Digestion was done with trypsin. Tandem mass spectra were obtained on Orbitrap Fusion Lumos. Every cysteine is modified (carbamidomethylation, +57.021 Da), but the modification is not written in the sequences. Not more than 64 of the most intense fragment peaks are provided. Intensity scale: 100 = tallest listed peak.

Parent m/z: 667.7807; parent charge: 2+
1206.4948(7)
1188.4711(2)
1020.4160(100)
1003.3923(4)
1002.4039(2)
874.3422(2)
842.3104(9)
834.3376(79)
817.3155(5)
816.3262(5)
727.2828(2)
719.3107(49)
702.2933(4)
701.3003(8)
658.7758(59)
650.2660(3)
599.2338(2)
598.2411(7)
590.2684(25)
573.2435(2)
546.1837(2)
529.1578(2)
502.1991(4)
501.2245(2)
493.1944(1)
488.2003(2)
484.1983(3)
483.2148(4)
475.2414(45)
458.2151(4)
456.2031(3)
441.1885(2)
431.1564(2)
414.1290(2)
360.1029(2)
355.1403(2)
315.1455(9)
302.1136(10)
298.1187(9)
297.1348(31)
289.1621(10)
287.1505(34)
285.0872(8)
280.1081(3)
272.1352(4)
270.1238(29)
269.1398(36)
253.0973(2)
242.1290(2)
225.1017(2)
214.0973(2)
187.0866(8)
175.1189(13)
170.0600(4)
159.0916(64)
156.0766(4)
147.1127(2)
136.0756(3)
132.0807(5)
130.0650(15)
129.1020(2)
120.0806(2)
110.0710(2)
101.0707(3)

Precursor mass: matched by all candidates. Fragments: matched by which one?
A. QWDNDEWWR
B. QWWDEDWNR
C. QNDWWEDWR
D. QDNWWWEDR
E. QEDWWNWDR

Option B, QWWDEDWNR. The number of matched b and y ions is 4 for A, 10 for B, 2 for C, 2 for D and 3 for E.

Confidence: almost certain
Interpreted peaks: a1 (101.0707) | imm(W) (159.0916) | y1 (175.1189) | y2-NH3 (272.1352) | a2 (287.1505) | y2 (289.1621) | b2-H2O (297.1348) | b2-NH3 (298.1187) | int(WD) (302.1136) | b2 (315.1455) | int(DED) (360.1029) | int(WDE) (431.1564) | y3-NH3 (458.2151) | y3 (475.2414) | b3-H2O (483.2148) | b3-NH3 (484.1983) | b3 (501.2245) | y7-NH3 2+ (502.1991) | int(WDED) (546.1837) | y4-NH3 (573.2435) | y4 (590.2684) | b4-H2O (598.2411) | precursor-H2O 2+ (658.7758) | y5-H2O (701.3003) | y5 (719.3107) | b5-H2O (727.2828) | y6-H2O (816.3262) | y6-NH3 (817.3155) | y6 (834.3376) | b6-H2O (842.3104) | y7-H2O (1002.4039) | y7-NH3 (1003.3923) | y7 (1020.4160) | y8 (1206.4948)